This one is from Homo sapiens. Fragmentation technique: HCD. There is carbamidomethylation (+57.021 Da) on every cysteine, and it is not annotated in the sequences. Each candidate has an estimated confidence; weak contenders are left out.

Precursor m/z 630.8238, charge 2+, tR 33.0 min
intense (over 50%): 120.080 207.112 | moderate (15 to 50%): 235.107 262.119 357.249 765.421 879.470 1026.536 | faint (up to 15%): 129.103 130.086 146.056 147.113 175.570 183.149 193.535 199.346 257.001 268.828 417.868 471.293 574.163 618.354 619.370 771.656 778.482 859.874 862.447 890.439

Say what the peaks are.
mz,ion
147.113,y1+
357.249,y3+
471.293,y4+
618.354,y5+
765.421,y6+
879.470,y7+
1026.536,y8+
235.107,b2+
129.103,y1-H2O+
130.086,y1-NH3+
862.447,y7-NH3+
207.112,a2+
262.119,int FN
120.080,imm F

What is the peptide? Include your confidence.
1. SFFNFFNPLK (prob. 99%)

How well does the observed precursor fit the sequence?
The calculated value is m/z 630.8242, and the resulting error is -0.7 ppm.

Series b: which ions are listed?
b2.

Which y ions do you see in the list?
y1, y3, y4, y5, y6, y7 and y8.

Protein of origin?
Nucleosome assembly protein 1-like 4 (NAP1L4, Q99733), residues 288 to 297.